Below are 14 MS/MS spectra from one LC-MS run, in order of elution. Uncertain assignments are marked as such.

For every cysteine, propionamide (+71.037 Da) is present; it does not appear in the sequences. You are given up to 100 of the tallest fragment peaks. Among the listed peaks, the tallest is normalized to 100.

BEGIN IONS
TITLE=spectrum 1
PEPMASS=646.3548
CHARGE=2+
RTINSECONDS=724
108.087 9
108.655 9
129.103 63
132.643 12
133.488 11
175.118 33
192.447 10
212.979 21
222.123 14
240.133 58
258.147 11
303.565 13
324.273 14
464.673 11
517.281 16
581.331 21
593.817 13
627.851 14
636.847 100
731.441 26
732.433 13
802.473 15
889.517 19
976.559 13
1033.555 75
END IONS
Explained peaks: 175.118 y1 +R, 731.441 y6, 802.473 y7 +A, 889.517 y8 +S, 976.559 y9 +S, 1033.555 y10 +G, 517.281 y10++, 581.331 y11++ +K, 258.147 b2 +EK, 240.133 b2-H2O, 636.847 prec-H2O++
Match: EKGSSASEVLKR isolated at M+1, probability 99%
Formula: C53H95N17O20
Theoretical neutral mass: 1289.6939 Da
Neutral mass: 1290.695 Da (M+1 peak)

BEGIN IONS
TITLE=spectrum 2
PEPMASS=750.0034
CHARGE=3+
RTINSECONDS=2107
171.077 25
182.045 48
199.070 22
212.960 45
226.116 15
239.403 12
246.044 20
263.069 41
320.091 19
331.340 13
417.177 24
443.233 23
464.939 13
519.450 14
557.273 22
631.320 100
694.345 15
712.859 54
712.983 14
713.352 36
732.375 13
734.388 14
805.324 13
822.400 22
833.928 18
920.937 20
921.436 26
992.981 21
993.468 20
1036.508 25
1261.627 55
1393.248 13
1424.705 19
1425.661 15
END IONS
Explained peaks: 443.233 y4, 557.273 y5 +N, 694.345 y6 +H, 822.400 y7 +Q, 1036.508 y9 +TI, 1261.627 y11 +PQ, 631.320 y11++, 1424.705 y12 +Y, 712.859 y12++, 833.928 y14++ +EI, 920.937 y15++ +C, 992.981 y17++ +GS, 263.069 b2 +DM[Oxidation], 320.091 b3 +G, 199.070 b2-CH4SO, 417.177 int CEI, 921.436 y15++ 13C
Match: DM[Oxidation]GSCEIYPQTIQHNPNGR isolated at M+1, probability 99%
Formula: C92H143N29O33S2
Theoretical neutral mass: 2245.9845 Da
Neutral mass: 2246.988 Da (M+1 peak)

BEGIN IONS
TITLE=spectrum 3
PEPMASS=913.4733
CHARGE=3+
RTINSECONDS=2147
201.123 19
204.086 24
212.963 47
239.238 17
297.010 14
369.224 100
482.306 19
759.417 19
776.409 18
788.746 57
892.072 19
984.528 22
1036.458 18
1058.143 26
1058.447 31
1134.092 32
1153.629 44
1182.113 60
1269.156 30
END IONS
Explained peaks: 369.224 y3 +PPR, 482.306 y4 +I, 984.528 y9, 1182.113 y24++, 1269.156 y26++ +SS, 201.123 b2 +TV
Match: TVSSPPTSPRPGSAATASTSTSNIIPPR isolated at M+1, probability 60%; else something unlisted, probability 40%
Neutral mass: 2737.398 Da (M+1 peak)

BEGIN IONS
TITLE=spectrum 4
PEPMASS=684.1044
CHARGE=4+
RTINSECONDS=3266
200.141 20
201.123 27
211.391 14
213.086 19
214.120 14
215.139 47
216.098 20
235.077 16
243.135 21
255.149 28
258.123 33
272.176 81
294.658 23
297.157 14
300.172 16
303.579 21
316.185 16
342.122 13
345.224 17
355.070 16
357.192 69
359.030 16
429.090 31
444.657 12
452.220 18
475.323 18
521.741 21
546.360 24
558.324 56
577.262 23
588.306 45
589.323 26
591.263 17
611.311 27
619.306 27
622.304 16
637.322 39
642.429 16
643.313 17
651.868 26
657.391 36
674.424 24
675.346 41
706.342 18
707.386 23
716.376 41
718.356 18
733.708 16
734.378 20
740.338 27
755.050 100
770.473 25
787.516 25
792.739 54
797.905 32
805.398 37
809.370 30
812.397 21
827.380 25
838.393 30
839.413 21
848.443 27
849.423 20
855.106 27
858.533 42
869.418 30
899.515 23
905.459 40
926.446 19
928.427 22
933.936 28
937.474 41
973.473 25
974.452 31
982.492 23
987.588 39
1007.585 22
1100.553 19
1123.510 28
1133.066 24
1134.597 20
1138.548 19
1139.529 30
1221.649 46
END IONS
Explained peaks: 475.323 y4, 546.360 y5 +A, 674.424 y6 +Q, 787.516 y7 +L, 858.533 y8 +A, 987.588 y9 +E, 1134.597 y10 +M[Oxidation], 1221.649 y11 +S, 755.050 y21+++, 792.739 y22+++ +I, 357.192 b3 +VAW, 657.391 y6-NH3, 770.473 y7-NH3, 716.376 y13-NH3++, 973.473 y18-NH3++, 1138.548 b10-H2O, 1139.529 b10-NH3
Match: VAWIN[Deamidated]GKQEEGANLSM[Oxidation]EALQASLKK isolated at M+1, probability 70%; else VAWINGKQEEGAN[Deamidated]LSM[Oxidation]EALQASLKK isolated at M+1, probability 15%; else VAWINGKQ[Deamidated]EEGANLSM[Oxidation]EALQASLKK isolated at M+1, probability 5%
Neutral mass: 2732.388 Da (M+1 peak)

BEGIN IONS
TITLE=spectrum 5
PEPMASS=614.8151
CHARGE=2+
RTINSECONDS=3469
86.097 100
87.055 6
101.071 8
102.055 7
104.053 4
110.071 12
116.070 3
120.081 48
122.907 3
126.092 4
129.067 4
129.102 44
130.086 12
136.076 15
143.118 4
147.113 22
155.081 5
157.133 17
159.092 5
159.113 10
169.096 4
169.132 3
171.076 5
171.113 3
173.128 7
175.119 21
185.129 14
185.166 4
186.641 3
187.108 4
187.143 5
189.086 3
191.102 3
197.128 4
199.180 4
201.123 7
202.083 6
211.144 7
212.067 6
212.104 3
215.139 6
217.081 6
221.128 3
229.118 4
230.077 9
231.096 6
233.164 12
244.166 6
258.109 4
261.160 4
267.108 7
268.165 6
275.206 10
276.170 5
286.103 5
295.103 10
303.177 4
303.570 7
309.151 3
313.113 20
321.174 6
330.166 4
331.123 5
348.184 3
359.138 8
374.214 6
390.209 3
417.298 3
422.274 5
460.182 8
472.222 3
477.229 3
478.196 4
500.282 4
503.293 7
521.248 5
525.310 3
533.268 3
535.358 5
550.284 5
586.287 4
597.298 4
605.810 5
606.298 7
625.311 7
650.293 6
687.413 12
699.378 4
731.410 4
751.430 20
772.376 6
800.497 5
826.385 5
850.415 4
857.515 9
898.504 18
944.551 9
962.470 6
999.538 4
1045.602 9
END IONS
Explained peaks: 147.113 y1 +K, 275.206 y2 +K, 422.274 y3 +F, 535.358 y4 +L, 751.430 y6 +SE, 898.504 y7 +F, 999.538 y8 +T, 500.282 y8++, 230.077 b2 +[Formyl]-NS, 331.123 b3 +T, 478.196 b4 +F, 129.102 y1-H2O, 130.086 y1-NH3, 212.067 b2-H2O, 313.113 b3-H2O, 460.182 b4-H2O, 202.083 a2, 605.810 prec-H2O++, 606.298 prec-NH3++, 330.166 int SEL, 477.229 int FSEL, 86.097 imm(L/I), 87.055 imm(N), 102.055 imm(E), 120.081 imm(F)
Match: [Formyl]-NSTFSELFKK, probability 85%; else something unlisted, probability 15%
Formula: C56H85N13O18
Theoretical neutral mass: 1227.6136 Da
Neutral mass: 1227.616 Da

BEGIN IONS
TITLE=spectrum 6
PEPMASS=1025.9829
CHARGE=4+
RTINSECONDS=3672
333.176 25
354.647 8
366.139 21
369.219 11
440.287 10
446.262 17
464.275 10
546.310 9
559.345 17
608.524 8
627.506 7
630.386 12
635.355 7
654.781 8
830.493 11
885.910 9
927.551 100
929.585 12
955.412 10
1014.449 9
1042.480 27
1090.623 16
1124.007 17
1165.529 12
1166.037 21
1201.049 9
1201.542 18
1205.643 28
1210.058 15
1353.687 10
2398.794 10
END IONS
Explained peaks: 333.176 y3 +GEK, 446.262 y4 +L, 559.345 y5 +L, 630.386 y6 +A, 830.493 y8 +SL, 927.551 y9 +P, 464.275 y9++, 1090.623 y10 +Y, 1205.643 y11 +D, 1166.037 y21++, 440.287 b5, 1042.480 b19++, 1124.007 b20++ +Y, 1210.058 b22++ +TA, 1165.529 b21-H2O++, 1201.049 b22-H2O++, 1201.542 b22-NH3++
Match: LGGLVQPHDGQCHLNEANEYTASNQM[Oxidation]DYPSLALLGEK isolated at M+1, probability 80%; else LGGLVQPHDGQCHLNEANEYTASN[Deamidated]QM[Oxidation]DYPSLALLGEK, probability 5%; else something unlisted, probability 15%
Neutral mass: 4099.902 Da (M+1 peak)

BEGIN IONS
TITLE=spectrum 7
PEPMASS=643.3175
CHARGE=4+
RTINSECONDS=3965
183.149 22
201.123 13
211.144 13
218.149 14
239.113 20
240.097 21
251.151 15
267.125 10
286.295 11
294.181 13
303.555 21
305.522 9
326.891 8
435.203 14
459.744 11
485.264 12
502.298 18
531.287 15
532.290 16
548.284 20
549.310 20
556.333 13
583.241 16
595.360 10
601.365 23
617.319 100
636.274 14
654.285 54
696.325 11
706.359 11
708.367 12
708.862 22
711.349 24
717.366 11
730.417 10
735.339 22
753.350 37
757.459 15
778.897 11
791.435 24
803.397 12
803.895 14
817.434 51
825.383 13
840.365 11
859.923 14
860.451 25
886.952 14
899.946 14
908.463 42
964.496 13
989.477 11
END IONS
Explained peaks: 435.203 y3 +EMR, 548.284 y4 +I, 711.349 y5 +Y, 825.383 y6 +N, 595.360 b5, 459.744 b8++ +DHA, 617.319 b11++ +ISD, 717.366 b13++ +LS, 708.367 b13-H2O++, 708.862 b13-NH3++
Match: LRIPDDHAISDLSM[Oxidation]YNYIEMR isolated at M+2, probability 90%
Formula: C111H174N30O36S2
Theoretical neutral mass: 2567.2148 Da
Neutral mass: 2569.241 Da (M+2 peak)

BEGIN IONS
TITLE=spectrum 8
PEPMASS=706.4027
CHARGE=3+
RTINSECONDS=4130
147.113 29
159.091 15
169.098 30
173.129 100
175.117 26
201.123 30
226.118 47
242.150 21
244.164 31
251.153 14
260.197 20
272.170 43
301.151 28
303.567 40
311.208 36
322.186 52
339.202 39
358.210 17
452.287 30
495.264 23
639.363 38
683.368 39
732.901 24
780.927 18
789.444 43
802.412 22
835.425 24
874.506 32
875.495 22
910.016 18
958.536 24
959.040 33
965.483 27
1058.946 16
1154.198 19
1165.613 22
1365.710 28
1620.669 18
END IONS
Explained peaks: 147.113 y1 +K, 244.164 y2 +P, 358.210 y3 +N, 495.264 y4 +H, 965.483 y8, 1165.613 y10 +SI, 1365.710 y12 +SL, 683.368 y12++, 732.901 y13++ +V, 789.444 y14++ +L, 874.506 y16++ +GI, 910.016 y17++ +A, 958.536 y18++ +P, 639.363 y18+++, 201.123 b2 +SL, 780.927 y14-NH3++, 173.129 a2, 169.098 int PA, 226.118 int PAG, 242.150 int AGI, 339.202 int LPAG, 452.287 int PAGIL, 959.040 y18++ 13C
Match: SLPAGILVSLSIYGLHHNPK isolated at M+1, probability 99%
Formula: C98H158N26O26
Theoretical neutral mass: 2115.1841 Da
Neutral mass: 2116.186 Da (M+1 peak)

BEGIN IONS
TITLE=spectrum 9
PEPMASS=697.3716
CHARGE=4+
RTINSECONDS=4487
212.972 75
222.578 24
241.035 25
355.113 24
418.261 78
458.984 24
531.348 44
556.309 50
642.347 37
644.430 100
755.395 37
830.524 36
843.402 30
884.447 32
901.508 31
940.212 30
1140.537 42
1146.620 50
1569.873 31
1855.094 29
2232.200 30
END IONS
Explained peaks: 418.261 y4, 531.348 y5 +I, 644.430 y6 +I, 830.524 y8 +SV, 1146.620 y11 +NDS, 556.309 b5, 755.395 b7 +AQ, 884.447 b8 +E
Match: VPIVM[Oxidation]AQEGESLQQLNDSSVIISALK isolated at M+1, probability 85%; else something unlisted, probability 15%
Formula: C120H205N31O42S
Theoretical neutral mass: 2784.4579 Da
Neutral mass: 2785.457 Da (M+1 peak)

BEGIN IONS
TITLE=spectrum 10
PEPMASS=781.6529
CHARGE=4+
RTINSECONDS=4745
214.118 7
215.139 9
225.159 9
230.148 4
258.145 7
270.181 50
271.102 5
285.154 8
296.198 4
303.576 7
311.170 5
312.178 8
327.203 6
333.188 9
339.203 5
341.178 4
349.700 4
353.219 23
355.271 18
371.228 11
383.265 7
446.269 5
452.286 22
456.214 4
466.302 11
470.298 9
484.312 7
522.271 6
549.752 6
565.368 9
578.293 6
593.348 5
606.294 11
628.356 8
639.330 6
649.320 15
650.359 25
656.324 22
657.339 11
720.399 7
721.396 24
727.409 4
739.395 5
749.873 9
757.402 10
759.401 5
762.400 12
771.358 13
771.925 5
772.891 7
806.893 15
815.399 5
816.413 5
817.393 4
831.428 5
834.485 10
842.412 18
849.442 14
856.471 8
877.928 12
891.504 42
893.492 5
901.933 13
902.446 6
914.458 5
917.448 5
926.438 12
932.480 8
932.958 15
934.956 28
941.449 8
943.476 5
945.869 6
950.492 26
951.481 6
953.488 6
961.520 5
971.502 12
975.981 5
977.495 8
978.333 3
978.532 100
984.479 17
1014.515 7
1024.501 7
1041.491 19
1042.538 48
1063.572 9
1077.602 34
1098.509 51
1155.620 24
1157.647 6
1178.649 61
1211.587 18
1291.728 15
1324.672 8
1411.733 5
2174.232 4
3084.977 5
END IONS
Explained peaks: 312.178 y2 +HR, 656.324 y5 +GCI, 771.358 y6 +D, 984.479 y9 +GGV, 1041.491 y10 +G, 1098.509 y11 +G, 549.752 y11++, 1211.587 y12 +L, 606.294 y12++, 1324.672 y13 +L, 1411.733 y14 +S, 749.873 y15++ +S, 806.893 y16++ +N, 842.412 y17++ +A, 877.928 y18++ +A, 934.956 y19++ +N, 258.145 b5++, 628.356 b6 +L, 757.402 b7 +E, 856.471 b8 +V, 971.502 b9 +D, 1042.538 b10 +A, 1155.620 b11 +I, 720.399 b14++ +VNA, 926.438 y19-NH3++, 975.981 y20-NH3++, 739.395 b7-H2O, 953.488 b9-H2O, 214.118 int GGV, 285.154 int VNA, 327.203 int IVN, 353.219 int KLE-H2O, 371.228 int KLE, 470.298 int KLEV
Match: GDITKLEVDAIVNAANSSLLGGGGVDGCIHR isolated at M+1, probability 99%
Formula: C131H220N40O46S
Theoretical neutral mass: 3121.5826 Da
Neutral mass: 3122.582 Da (M+1 peak)

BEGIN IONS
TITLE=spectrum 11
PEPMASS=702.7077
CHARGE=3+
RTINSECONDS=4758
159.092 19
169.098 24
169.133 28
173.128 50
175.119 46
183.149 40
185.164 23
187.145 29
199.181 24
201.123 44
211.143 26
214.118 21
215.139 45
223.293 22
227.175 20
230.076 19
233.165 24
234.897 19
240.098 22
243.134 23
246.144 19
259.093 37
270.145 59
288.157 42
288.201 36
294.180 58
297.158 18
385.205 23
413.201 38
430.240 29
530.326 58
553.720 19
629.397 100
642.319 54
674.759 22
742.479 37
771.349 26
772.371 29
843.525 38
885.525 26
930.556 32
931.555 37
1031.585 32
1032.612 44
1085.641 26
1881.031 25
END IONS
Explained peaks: 175.119 y1 +R, 288.201 y2 +I, 530.326 y4 +EI, 629.397 y5 +V, 742.479 y6 +L, 843.525 y7 +T, 930.556 y8 +S, 288.157 b3 +SSL, 270.145 b3-H2O, 931.555 y8 13C
Match: SSLLSEEQQATSTLVEIIR isolated at M+2, probability 55%; else SSLLSEEQQ[Deamidated]ATSTLVEIIR isolated at M+1, probability 20%; else SSLLSEEQ[Deamidated]QATSTLVEIIR isolated at M+1, probability 15%
Neutral mass: 2105.101 Da (M+2 peak)

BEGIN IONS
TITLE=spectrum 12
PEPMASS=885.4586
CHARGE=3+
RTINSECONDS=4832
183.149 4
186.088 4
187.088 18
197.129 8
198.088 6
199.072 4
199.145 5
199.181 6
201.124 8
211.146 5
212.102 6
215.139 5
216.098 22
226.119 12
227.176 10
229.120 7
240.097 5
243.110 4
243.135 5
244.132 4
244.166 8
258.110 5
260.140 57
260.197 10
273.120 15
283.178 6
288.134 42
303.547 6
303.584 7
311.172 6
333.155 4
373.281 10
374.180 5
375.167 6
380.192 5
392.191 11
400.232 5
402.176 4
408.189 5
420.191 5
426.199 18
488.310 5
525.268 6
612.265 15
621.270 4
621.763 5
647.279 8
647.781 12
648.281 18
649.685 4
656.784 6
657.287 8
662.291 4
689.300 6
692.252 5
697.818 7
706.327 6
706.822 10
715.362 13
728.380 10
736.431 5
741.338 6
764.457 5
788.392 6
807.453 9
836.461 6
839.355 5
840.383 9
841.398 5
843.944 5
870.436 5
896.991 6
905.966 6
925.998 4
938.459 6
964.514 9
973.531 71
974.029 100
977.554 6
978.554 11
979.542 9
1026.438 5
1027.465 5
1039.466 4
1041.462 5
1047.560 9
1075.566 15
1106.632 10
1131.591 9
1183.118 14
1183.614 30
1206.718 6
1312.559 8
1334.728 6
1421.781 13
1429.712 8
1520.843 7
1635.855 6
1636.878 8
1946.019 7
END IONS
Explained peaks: 260.197 y2 +LK, 373.281 y3 +L, 488.310 y4 +D, 764.457 y6 +YL, 978.554 y8 +DV, 1106.632 y9 +K, 1421.781 y12 +SEV, 1520.843 y13 +V, 1635.855 y14 +D, 1946.019 y18, 973.531 y18++, 1075.566 y20++ +GF, 1183.118 y22++ +SQ, 288.134 b2 +TW, 375.167 b3 +S, 964.514 y18-H2O++, 689.300 b6-H2O, 260.140 a2, 212.102 int PGG, 273.120 int SQG, 311.172 int PGGV, 333.155 int QGF, 402.176 int WSQ, 420.191 int SQGF, 426.199 int PGGVD, 525.268 int PGGVDV, 974.029 y18++ 13C, 1183.614 y22++ 13C
Match: TWSQGFPGGVDVSEVKDVYLDLLK isolated at M+2, probability 99%
Formula: C122H186N28O38
Theoretical neutral mass: 2651.3483 Da
Neutral mass: 2653.354 Da (M+2 peak)

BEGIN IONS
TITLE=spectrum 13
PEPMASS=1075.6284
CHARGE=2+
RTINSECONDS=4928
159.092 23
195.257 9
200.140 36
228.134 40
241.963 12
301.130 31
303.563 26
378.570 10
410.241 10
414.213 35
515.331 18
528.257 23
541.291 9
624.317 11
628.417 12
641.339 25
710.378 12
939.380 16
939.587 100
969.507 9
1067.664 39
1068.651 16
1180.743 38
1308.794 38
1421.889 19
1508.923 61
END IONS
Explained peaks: 515.331 y5, 628.417 y6 +I, 939.587 y9 +PTL, 1067.664 y10 +Q, 1180.743 y11 +L, 1308.794 y12 +Q, 1421.889 y13 +L, 1508.923 y14 +S, 228.134 b2 +NI, 414.213 b3 +W, 528.257 b4 +N, 641.339 b5 +I, 969.507 b8 +SLQ, 624.317 b5-NH3, 200.140 a2, 301.130 int WN, 159.092 imm(W)
Match: NIWNISLQLQPTLIGGILR isolated at M+1, probability 99%
Formula: C99H165N27O26
Theoretical neutral mass: 2148.2419 Da
Neutral mass: 2149.242 Da (M+1 peak)

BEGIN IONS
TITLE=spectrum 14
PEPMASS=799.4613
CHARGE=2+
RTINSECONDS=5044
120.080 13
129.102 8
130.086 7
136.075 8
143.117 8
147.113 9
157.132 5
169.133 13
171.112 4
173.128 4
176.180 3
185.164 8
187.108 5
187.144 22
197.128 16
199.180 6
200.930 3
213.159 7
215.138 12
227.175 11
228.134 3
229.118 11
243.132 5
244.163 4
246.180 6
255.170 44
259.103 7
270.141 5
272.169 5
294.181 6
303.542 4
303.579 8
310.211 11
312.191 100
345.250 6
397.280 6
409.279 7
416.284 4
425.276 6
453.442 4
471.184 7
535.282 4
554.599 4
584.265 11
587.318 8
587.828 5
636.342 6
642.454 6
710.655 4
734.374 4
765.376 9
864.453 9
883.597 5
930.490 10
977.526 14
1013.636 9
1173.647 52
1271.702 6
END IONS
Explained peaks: 147.113 y1 +K, 244.163 y2 +P, 535.282 y4 +QY, 765.376 y6 +TE, 977.526 y8 +IV, 1173.647 y10 +PV, 255.170 b2 +[Formyl]-IL, 312.191 b3 +G, 425.276 b4 +I, 129.102 y1-H2O, 130.086 y1-NH3, 294.181 b3-H2O, 227.175 a2, 397.280 a4, 143.117 int LG-CO, 169.133 int PV-CO, 171.112 int LG, 185.164 int VI-CO, 197.128 int PV, 213.159 int VI, 310.211 int IPV, 409.279 int PVIV, 136.075 imm(Y)
Match: [Formyl]-ILGIPVIVTEQYPK, probability 80%; else something unlisted, probability 20%
Neutral mass: 1596.908 Da

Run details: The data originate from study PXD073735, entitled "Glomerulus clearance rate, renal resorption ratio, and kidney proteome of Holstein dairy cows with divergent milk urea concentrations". Species sampled: Bos taurus. The protease used was trypsin. The instrument in this experiment was Q Exactive HF.